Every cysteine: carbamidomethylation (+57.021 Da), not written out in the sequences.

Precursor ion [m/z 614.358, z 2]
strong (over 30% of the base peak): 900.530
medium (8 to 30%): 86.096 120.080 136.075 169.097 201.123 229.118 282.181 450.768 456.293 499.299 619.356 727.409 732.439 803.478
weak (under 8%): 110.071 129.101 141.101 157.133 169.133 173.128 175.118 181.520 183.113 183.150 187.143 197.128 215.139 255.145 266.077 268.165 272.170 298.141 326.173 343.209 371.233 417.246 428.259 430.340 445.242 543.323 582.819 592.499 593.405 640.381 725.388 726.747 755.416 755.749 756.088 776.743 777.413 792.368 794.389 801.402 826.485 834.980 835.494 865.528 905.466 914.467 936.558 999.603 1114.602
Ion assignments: imm L/I 86.096, imm Y 136.075, int(PA-CO) 141.101, int(PA) 169.097, int(VP-CO) 169.133, y1+ 175.118, int(VP) 197.128, a2+ 201.123, b2+ 229.118, y2-NH3+ 255.145, int(VPA) 268.165, y2+ 272.170, int(PAL) 282.181, y3+ 343.209, int(PALY) 445.242, y8++ 450.768, y4+ 456.293, y5+ 619.356, y6+ 732.439, y7+ 803.478, y8+ 900.530, y9+ 999.603
Putative peptide: LDVPALYIAPR (prob. 99%)
Mods: none; Monoisotopic mass: 1226.7023 Da; Share of listed intensity explained: 68%; Protein match: Actin like protein ALP2a (ALP2A, A0A125YYA2); Protein's organism: Toxoplasma gondii; Observed mass: 1226.701 Da; Order not fixed by the main ion series: L1-D2

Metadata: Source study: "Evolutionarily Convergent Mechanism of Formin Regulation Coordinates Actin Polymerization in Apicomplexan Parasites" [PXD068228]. The sample material stems from Toxoplasma gondii ME49. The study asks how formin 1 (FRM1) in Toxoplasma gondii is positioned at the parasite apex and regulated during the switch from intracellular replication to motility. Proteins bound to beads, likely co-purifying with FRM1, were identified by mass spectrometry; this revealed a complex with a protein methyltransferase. The sample: strain: ME49; extract: in-gel tryptic digest. Protein digestion was performed with trypsin. The instrument was Orbitrap Eclipse.